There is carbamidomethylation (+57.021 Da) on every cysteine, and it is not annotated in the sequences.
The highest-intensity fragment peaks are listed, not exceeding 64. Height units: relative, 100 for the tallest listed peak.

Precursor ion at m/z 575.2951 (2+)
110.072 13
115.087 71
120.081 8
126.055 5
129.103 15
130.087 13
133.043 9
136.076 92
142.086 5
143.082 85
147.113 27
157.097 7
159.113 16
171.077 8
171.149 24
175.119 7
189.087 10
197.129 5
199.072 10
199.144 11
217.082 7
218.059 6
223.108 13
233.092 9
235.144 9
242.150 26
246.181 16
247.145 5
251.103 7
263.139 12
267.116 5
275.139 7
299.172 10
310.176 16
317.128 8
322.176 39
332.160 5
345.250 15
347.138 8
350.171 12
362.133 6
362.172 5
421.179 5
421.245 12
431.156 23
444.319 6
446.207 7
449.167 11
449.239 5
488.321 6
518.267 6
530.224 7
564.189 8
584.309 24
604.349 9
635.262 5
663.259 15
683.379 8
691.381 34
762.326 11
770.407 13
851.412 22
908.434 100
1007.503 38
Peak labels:
| m/z | ion |
|---|---|
| 147.113 | y1 |
| 246.181 | y2 |
| 345.250 | y3 |
| 444.319 | y4 |
| 604.349 | y5 |
| 691.381 | y6 |
| 851.412 | y7 |
| 908.434 | y8 |
| 1007.503 | y9 |
| 143.082 | b1 |
| 242.150 | b2 |
| 299.172 | b3 |
| 129.103 | y1-H2O |
| 130.087 | y1-NH3 |
| 446.207 | y8-NH3²⁺ |
| 115.087 | a1 |
| 157.097 | int(VG) |
| 171.149 | int(VV-CO) |
| 199.144 | int(VV) |
| 218.059 | int(GC) |
| 317.128 | int(VGC) |
| 347.138 | int(SCV) |
| 133.043 | immonium C(cam) |
Match: (+43.01)-VVGCSCVVVK
Estimated probability: 90%
Elemental formula: C47H84N14O15S2; Precursor mass error: +6.5 ppm; Cleavages seen: 9 of 9; Measured neutral mass: 1148.576 Da

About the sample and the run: The sample comes from Homo sapiens. Sample details: strain: HEK293T; material: cells; method: Q Exactive, data-dependent MS/MS. The digest was prepared with trypsin. Fragment ions were generated by HCD.